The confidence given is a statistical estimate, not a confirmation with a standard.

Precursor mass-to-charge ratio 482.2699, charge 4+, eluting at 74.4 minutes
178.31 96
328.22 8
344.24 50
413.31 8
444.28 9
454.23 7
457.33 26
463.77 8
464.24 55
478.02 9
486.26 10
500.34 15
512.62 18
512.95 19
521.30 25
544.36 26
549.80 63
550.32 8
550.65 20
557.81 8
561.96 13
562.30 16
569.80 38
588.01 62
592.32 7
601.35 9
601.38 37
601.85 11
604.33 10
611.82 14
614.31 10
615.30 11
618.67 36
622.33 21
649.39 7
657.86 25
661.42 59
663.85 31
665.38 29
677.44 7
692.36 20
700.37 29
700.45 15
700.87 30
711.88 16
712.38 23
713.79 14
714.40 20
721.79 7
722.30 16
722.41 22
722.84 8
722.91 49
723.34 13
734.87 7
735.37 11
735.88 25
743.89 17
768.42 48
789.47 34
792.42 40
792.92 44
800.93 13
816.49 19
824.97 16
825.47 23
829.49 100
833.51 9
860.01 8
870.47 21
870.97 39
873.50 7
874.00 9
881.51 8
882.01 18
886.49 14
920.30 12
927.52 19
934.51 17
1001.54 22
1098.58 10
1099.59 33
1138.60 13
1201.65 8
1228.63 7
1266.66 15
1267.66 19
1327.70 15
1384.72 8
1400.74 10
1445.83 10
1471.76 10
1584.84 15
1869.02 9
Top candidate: GLRLSGVEDGHQRIILY
ID confidence: 99%
Modified residues: none | Molecular formula: C85H140N26O25 | Calculated mass: 1925.0483 Da | Precursor mass error: +1.1 ppm | Backbone bonds with an ion: 15 of 16 | Neutral mass: 1925.050 Da | Order not fixed by the main ion series: D9-G10
Fragment assignments: 344.24 [c3], 457.33 [c4], 463.77 [z7++], 512.62 [c14+++], 512.95 [c14+++ 13C], 544.36 [c5], 549.80 [z9++], 550.32 [c15+++], 557.81 [y9++], 569.80 [c11++], 588.01 [c16+++], 601.38 [c6], 614.31 [z10++], 622.33 [y10++], 661.42 [z5], 663.85 [z11++], 677.44 [y5], 692.36 [z12++], 700.37 [y12++], 700.45 [c7], 700.87 [y12++ 13C], 711.88 [c13++], 712.38 [c13++ 13C], 735.37 [y13-NH3++], 735.88 [z13++], 743.89 [y13++], 768.42 [c14++], 789.47 [z6], 792.42 [z14++], 792.92 [z14++ 13C], 824.97 [c15++], 825.47 [c15++ 13C], 829.49 [c8], 870.47 [z15++], 870.97 [z15++ 13C], 881.51 [c16++], 1001.54 [c10], 1098.58 [z9], 1099.59 [z9+H], 1138.60 [c11], 1228.63 [z10+H], 1266.66 [c12], 1267.66 [c12 13C], 1327.70 [z11+H], 1384.72 [z12+H], 1471.76 [z13+H], 1584.84 [z14+H], 1869.02 [y16]

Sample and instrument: In terms of species, the sample is from Homo sapiens. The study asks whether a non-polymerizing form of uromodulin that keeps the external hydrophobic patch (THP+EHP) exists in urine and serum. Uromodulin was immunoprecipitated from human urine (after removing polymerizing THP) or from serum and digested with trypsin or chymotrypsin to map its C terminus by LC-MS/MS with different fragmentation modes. The sample: method: Orbitrap Fusion Lumos, chymotrypsin digest, EThcD. Digestion was done with chymotrypsin. Dissociation method: EThcD.